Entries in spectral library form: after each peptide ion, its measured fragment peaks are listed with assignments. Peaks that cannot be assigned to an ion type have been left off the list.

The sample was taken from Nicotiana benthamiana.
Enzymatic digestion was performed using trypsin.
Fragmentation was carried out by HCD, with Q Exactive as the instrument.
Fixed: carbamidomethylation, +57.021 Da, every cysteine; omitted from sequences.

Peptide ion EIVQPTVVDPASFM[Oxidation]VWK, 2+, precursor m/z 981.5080
  215.138 578 <a2>
  243.133 752 <b2>
  280.166 119 <internal-PTV-H2O>
  298.176 131 <internal-PTV>
  324.192 305 <b3-H2O>
  333.190 125 <y2>
  341.218 97 <internal-IVQ>
  342.203 321 <b3>
  470.260 97 <b4>
  512.268 153 <internal-PTVVD>
  726.362 136 <y5>
  746.877 142 <y13++>
  747.380 172 <y13++ M+1>
  801.898 247 <y14-H2O++>
  917.492 345 <y8-CH4SO>
  964.446 84 <y8-NH3>
  1032.516 161 <y9-CH4SO>
  1096.514 439 <y9>
  1131.576 146 <y10-CH4SO>
  1195.579 364 <y10>
  1294.638 152 <y11>
  1428.754 551 <y13-CH4SO>
  1474.740 108 <y13-H2O>
  1492.742 1000 <y13>
  1603.785 84 <y14-NH3>
  1604.781 97 <y14-NH3 M+1>
Assignment confidence: firm, 99%

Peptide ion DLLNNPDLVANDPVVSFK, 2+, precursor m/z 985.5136
  171.112 75 <internal-VA>
  201.124 221 <a2>
  213.086 146 <internal-PD>
  228.133 161 <internal-LN>
  229.094 109 <internal-NN>
  229.118 481 <b2>
  326.172 100 <internal-PDL>
  342.205 151 <b3>
  381.212 398 <y3>
  411.220 92 <internal-DPVV>
  425.241 70 <internal-PDLV>
  456.245 95 <b4>
  480.279 161 <y4>
  496.279 65 <internal-PDLVA>
  553.264 151 <b5-NH3>
  570.291 152 <b5>
  676.400 580 <y6>
  700.877 79 <y13++>
  701.374 113 <y13++ M+1>
  765.336 116 <b7-NH3>
  791.435 155 <y7>
  878.424 87 <b8-NH3>
  879.428 89 <b8-NH3 M+1>
  895.442 88 <b8>
  905.471 164 <y8>
  976.509 834 <y9>
  1075.573 411 <y10>
  1188.658 195 <y11>
  1303.682 105 <y12>
  1400.737 1000 <y13>
  1514.783 203 <y14>
  1628.809 81 <y15>
Assignment confidence: firm, 99%

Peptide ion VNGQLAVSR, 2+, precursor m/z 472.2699
  158.093 40 <y1-NH3>
  172.072 41 <internal-NG>
  175.119 143 <y1>
  185.129 21 <internal-LA>
  186.088 67 <internal-GQ>
  186.124 80 <a2>
  197.093 125 <b2-NH3>
  214.119 233 <b2>
  245.125 60 <y2-NH3>
  253.130 46 <b3-H2O>
  254.113 29 <b3-NH3>
  262.152 153 <y2>
  271.141 169 <b3>
  300.131 100 <internal-NGQ>
  328.201 33 <y6-H2O++>
  343.209 22 <y3-H2O>
  344.195 29 <y3-NH3>
  361.220 210 <y3>
  370.208 27 <internal-GQLA>
  382.173 93 <b4-NH3>
  399.199 42 <b4>
  413.730 34 <y8-H2O++>
  432.257 719 <y4>
  463.266 59 <parent-H2O++>
  545.342 734 <y5>
  565.309 22 <b6-H2O>
  656.373 68 <y6-NH3>
  673.400 183 <y6>
  713.393 62 <y7-NH3>
  730.422 1000 <y7>
  827.437 112 <y8-NH3>
  844.466 422 <y8>
Assignment confidence: firm, 99%

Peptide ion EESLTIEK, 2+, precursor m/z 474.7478
  173.128 504 <internal-SL-CO>
  187.144 199 <internal-LT-CO>
  189.087 38 <internal-ES-CO>
  197.129 62 <internal-LT-H2O>
  201.123 204 <internal-SL>
  215.139 216 <internal-LT>
  217.081 42 <internal-ES>
  231.097 284 <a2>
  241.082 283 <b2-H2O>
  243.132 67 <internal-IE>
  258.145 445 <y2-H2O>
  259.094 74 <b2>
  276.155 484 <y2>
  284.160 182 <internal-SLT-H2O>
  302.169 136 <internal-SLT>
  328.114 139 <b3-H2O>
  336.700 72 <y6-H2O++>
  344.181 57 <internal-TIE>
  389.239 340 <y3>
  472.280 58 <y4-H2O>
  490.287 1000 <y4>
  542.247 124 <b5-H2O>
  603.371 240 <y5>
  672.398 75 <y6-H2O>
  690.404 704 <y6>
  801.436 44 <y7-H2O>
Assignment confidence: firm, 99%

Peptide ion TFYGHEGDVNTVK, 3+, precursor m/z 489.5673
  221.128 1000 <a2>
  246.181 82 <y2>
  249.123 70 <b2>
  324.131 68 <internal-GHE>
  358.149 189 <internal-YGH>
  499.748 292 <y9++>
  528.259 217 <y10++>
  560.338 90 <y5>
  609.790 284 <y11++>
  683.329 86 <y12++>
  732.388 217 <y7>
  861.427 286 <y8>
  1055.515 89 <y10>
Assignment confidence: firm, 99%